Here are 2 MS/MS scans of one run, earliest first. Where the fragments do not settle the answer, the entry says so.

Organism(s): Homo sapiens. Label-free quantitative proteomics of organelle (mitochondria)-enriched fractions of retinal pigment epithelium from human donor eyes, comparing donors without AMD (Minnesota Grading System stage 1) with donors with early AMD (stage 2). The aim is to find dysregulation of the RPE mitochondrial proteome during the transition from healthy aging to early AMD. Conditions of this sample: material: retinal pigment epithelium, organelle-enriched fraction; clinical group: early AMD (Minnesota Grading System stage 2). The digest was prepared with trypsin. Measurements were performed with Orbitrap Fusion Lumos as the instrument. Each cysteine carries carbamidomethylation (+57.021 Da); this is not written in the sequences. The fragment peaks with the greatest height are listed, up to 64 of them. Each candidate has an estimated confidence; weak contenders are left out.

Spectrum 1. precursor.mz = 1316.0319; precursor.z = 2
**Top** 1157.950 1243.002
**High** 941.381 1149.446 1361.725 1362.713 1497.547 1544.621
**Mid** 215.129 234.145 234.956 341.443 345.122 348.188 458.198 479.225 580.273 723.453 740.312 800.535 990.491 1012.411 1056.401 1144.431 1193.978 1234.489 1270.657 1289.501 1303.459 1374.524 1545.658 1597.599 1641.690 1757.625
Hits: no peptide assigned
Measured neutral mass: 2630.049 Da

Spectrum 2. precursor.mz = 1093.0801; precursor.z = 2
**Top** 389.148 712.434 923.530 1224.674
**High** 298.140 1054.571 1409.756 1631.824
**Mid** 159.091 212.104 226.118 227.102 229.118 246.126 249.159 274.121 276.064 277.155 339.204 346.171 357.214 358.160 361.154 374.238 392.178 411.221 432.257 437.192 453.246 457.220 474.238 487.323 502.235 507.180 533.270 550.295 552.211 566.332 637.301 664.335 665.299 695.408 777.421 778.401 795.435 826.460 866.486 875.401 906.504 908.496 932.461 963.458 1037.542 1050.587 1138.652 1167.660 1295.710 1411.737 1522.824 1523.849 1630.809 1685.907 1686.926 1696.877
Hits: unassigned
Measured neutral mass: 2184.146 Da
Part of the spectrum fits: LDCIYLNAGIMPNPQLNIK (2+, m/z 1094.06): 229.118 b(2), 374.238 y(3), 389.148 b(3), 487.323 y(4), 502.235 b(4), 665.299 b(5), 712.434 y(6), 923.530 y(8), 963.458 b(8), 1054.571 y(9), 1167.660 y(10), 1224.674 y(11), 1295.710 y(12), 1409.756 y(13), 1685.907 y(15)